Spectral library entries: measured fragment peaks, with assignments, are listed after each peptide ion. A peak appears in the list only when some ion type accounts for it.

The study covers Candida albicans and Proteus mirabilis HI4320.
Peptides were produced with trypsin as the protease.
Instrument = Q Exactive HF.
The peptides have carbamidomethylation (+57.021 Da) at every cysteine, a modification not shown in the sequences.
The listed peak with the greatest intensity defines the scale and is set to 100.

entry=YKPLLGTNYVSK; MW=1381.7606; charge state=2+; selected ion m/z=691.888
m/z          rel. int.    annotation
129.1025     100          y1-18
130.0865     3            y1-17
136.0759     14           imm Y
147.1130     3            y1
216.1366     1            y2-18
234.1455     8            y2
273.1198     3            internal GTN
275.1387     5            b2-17
292.1650     8            b2
324.2280     3            internal PLL
333.2130     3            y3
377.1839     2            internal NYV
436.1838     4            internal GTNY
482.2988     2            internal PLLGT
496.2776     3            y4
596.3424     3            internal PLLGTN
610.3201     3            y5
711.3687     2            y6
768.3871     13           y7
863.4525     1            y8-18
864.4581     2            y8-18 iso1
881.4721     14           y8
994.5504     4            y9
1073.5952    2            y10-18
1074.5815    2            y10-17
1091.6088    17           y10
END
Probability: 99%

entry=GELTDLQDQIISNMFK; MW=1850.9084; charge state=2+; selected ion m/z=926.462
m/z          rel. int.    annotation
120.0809     95           imm F
129.1021     27           y1-18
130.0864     20           y1-17
147.1127     31           y1
159.0763     34           a2
187.0711     88           b2
276.1672     25           y2-18
294.1803     58           y2
300.1564     53           b3
312.1556     30           internal LTD-18
330.1649     34           internal LTD
333.1229     24           internal SNM
357.1765     33           internal DLQ
372.1488     21           internal QDQ
383.1941     19           b4-18
425.2227     31           y3
485.2336     18           internal LQDQ
539.2679     29           y4
626.2937     100          y5
739.3786     76           y6
852.4611     19           y7
963.4934     17           y8-17
980.5121     16           y8
1095.5382    27           y9
1223.6039    20           y10
END
Probability: 99%